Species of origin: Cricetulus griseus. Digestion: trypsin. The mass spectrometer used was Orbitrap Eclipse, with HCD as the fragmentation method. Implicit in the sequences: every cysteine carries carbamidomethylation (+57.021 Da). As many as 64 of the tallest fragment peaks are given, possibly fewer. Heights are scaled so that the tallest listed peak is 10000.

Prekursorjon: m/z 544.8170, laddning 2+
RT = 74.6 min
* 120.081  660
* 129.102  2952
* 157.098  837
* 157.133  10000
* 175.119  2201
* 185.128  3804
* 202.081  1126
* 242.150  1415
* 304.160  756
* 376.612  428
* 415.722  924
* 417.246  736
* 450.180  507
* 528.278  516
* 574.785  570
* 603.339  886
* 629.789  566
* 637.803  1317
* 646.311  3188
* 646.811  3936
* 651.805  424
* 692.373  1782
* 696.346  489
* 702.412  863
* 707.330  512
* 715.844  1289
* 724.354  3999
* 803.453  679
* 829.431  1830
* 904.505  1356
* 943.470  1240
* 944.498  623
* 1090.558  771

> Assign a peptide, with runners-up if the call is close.
ALTTVTDLVR (0.99)

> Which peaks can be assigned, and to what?
157.133 [a2]; 175.119 [y1]; 185.128 [b2]; 603.339 [y5]; 702.412 [y6]; 803.453 [y7]; 904.505 [y8]
Likely also present: ALGVSNFNHFQIER, charge 3, m/z 544.61; its peaks: 242.150 [b3]; 304.160 [y2]; 417.246 [y3]; 692.373 [y5]; 829.431 [y6]; 943.470 [y7]